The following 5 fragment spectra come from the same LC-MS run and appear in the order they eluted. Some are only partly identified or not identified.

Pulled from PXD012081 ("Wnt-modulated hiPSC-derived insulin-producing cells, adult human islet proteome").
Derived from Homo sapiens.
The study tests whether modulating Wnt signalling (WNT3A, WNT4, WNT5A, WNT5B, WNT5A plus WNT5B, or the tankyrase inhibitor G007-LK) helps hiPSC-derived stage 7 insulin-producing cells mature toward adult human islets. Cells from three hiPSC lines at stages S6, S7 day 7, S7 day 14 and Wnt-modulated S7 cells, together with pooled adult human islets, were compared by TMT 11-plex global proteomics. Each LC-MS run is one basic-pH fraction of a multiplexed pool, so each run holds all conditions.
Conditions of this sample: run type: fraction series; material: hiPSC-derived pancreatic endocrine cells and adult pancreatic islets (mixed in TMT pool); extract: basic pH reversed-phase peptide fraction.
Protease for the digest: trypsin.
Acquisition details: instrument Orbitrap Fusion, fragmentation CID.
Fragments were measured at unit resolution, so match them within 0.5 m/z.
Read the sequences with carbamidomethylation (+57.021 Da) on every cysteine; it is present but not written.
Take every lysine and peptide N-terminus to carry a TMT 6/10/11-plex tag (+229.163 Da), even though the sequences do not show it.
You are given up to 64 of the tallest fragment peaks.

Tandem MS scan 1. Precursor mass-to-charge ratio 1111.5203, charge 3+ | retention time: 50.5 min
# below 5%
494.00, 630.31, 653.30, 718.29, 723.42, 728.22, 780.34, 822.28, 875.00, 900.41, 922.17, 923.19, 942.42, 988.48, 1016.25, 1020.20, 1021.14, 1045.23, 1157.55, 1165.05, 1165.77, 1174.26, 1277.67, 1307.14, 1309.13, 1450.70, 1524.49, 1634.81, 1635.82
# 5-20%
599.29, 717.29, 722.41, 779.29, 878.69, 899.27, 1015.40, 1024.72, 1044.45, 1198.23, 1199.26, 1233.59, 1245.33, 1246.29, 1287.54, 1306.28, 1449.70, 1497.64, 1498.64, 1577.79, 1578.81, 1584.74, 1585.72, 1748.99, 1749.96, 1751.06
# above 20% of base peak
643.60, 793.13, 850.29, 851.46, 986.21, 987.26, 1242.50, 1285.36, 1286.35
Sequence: GPP(ox)GPAGAP(ox)GPQGFQGNP(ox)GEP(ox)GEP(ox)GVSGPM(ox)GPR
P(correct): 0.20
Runners-up: GPP(ox)GPAGAP(ox)GPQGFQGNP(ox)GEP(ox)GEP(ox)GVSGP(ox)MGPR [0.10]; GPP(ox)GPAGAP(ox)GPQGFQGNP(ox)GEP(ox)GEP(ox)GVSGPMGP(ox)R [0.10]; anything else [0.60]
Localization is not certain.
Peak annotations under the best match: 630.31 y(6), 643.60 y(13)++, 717.29 y(7), 718.29 y(7) isotope, 722.41 b(6), 723.42 b(6) isotope, 779.29 b(7), 780.34 b(7) isotope, 793.13 y(16)++, 850.29 b(8) or y(17)++, 875.00 b(17)++, 878.69 y(18)++, 942.42 y(19)++, 986.21 y(10), 987.26 y(10) isotope, 1044.45 y(21)++, 1165.05 b(23)-H2O++, 1242.50 y(25)++, 1245.33 b(12), 1246.29 b(12) isotope, 1277.67 y(26)++, 1285.36 y(13), 1286.35 y(13) isotope, 1306.28 y(27)++, 1449.70 b(14), 1450.70 b(14) isotope, 1577.79 b(15), 1578.81 b(15) isotope, 1584.74 y(16), 1585.72 y(16) isotope, 1634.81 b(16), 1635.82 b(16) isotope, 1748.99 b(17), 1749.96 b(17) isotope

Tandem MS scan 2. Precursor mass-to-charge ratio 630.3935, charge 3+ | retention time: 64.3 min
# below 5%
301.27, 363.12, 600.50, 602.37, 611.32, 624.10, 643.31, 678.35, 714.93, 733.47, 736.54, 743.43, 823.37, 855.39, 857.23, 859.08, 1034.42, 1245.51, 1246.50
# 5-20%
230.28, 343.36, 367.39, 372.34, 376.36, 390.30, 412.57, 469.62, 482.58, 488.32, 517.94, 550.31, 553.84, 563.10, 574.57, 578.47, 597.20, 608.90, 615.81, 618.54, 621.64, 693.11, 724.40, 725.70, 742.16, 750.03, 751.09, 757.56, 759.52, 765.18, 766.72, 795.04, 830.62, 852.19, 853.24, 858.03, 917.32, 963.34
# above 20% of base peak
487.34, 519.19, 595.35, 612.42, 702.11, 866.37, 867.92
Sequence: AAN(deam)GVVLATEKK
P(correct): 0.99
Modified residues: deamidation on N3
Elemental formula: C76[13C]12H152N17[15N]3O24
Calculated monoisotopic mass: 1888.1602 Da
Protein: Proteasome subunit alpha type-2 (PSMA2, P25787)
Stretches of unproven order: G4-V5, T9-E10
Peak annotations: 301.27 b(1), 367.39 y(2)++, 372.34 b(2), 376.36 y(1), 482.58 y(4)++, 487.34 b(3), 488.32 b(3) isotope, 517.94 y(5)++, 574.57 y(6)++, 624.10 y(7)++, 643.31 b(5), 702.11 y(9)++, 724.40 b(6)-H2O, 733.47 y(2), 757.56 b(11)++, 759.52 y(10)++, 795.04 y(11)++, 855.39 b(7)

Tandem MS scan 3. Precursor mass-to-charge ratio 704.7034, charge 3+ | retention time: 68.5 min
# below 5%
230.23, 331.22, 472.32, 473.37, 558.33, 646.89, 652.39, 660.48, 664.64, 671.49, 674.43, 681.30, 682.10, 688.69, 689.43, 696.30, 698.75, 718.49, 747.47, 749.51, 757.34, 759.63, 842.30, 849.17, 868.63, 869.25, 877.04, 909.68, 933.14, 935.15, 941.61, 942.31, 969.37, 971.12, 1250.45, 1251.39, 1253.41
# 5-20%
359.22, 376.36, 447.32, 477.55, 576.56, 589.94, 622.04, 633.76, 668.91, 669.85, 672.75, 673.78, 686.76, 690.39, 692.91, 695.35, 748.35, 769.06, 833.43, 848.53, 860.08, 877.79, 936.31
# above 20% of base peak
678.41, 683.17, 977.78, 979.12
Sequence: EAQQALGSAAADATEAK and a sodium ion in place of a proton (+21.982 Da), position not fixed by the fragments
P(correct): 0.90
Protein: Laminin subunit gamma-1 (LAMC1, P11047)
Peak annotations: 331.22 a(1), 359.22 b(1), 376.36 y(1), 447.32 y(2), 576.56 y(3), 622.04 y(11)++, 660.48 y(4)-NH3, 678.41 y(12)++, 683.17 b(12)++, 718.49 b(13)++, 748.35 y(5), 749.51 y(5) isotope, 757.34 b(5), 860.08 b(16)-H2O++, 877.79 y(16)++

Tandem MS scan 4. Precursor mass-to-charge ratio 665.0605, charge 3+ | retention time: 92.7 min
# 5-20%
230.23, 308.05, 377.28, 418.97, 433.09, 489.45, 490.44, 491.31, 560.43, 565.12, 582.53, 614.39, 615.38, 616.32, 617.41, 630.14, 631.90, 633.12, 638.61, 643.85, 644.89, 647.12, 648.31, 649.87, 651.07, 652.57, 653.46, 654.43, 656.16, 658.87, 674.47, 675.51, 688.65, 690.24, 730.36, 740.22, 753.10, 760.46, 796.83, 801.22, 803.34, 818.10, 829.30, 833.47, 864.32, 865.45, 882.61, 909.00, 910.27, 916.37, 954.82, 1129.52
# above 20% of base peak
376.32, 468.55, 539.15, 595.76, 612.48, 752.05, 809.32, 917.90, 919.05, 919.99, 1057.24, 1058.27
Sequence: LRDLHPDLEGQLK with an M+1 precursor
P(correct): 0.99
Modified residues: only the fixed ones
Elemental formula: C83[13C]8H152N22[15N]2O25
Calculated monoisotopic mass: 1991.1570 Da
Protein: UDP-glucose:glycoprotein glucosyltransferase 1 (UGGT1, Q9NYU2)
Stretches of unproven order: L1-D3, L4-H5, P6-D7
Peak annotations: 308.05 b(3)++, 376.32 y(1), 377.28 y(1) isotope, 433.09 b(5)++, 489.45 y(2), 490.44 y(2) isotope, 539.15 b(7)++, 565.12 y(8)++, 595.76 b(8)++, 614.39 b(3), 615.38 b(3) isotope, 651.07 b(9)-H2O++, 658.87 precursor-H2O+++, 674.47 y(4), 675.51 y(4) isotope, 688.65 b(10)++, 690.24 y(10)++, 803.34 y(5), 809.32 b(12)++

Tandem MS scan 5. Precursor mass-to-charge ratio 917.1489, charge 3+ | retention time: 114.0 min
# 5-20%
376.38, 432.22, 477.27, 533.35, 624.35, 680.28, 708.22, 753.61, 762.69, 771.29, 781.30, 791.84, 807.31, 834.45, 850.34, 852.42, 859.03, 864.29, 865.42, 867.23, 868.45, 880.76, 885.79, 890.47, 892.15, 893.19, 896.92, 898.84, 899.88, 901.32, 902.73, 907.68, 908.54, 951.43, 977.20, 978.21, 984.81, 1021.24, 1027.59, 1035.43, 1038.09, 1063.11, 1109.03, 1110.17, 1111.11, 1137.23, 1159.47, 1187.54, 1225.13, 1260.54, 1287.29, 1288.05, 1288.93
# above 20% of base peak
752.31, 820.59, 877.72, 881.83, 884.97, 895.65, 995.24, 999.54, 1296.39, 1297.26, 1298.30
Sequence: AMTFTAVSEKDDQDGAFTK
P(correct): 0.99
Modified residues: only the fixed ones
Elemental formula: C112[13C]12H196N25[15N]3O39S
Calculated monoisotopic mass: 2748.4249 Da
Protein: Bleomycin hydrolase (BLMH, Q13867)
Stretches of unproven order: S8-E9, G15-A16
Peak annotations: 432.22 b(2), 477.27 y(2), 624.35 y(3), 680.28 b(4), 752.31 y(5), 762.69 b(10)++, 781.30 b(5), 791.84 y(10)++, 820.59 b(11)++, 852.42 b(6), 867.23 y(6), 877.72 b(12)++, 899.88 y(12)++, 951.43 b(7), 977.20 y(7)-H2O, 978.21 y(7)-NH3, 984.81 y(14)++, 995.24 y(7), 999.54 b(14)++, 1035.43 y(15)++, 1109.03 y(16)++, 1110.17 y(8), 1111.11 y(8) isotope, 1159.47 y(17)++, 1187.54 b(18)++, 1225.13 y(18)++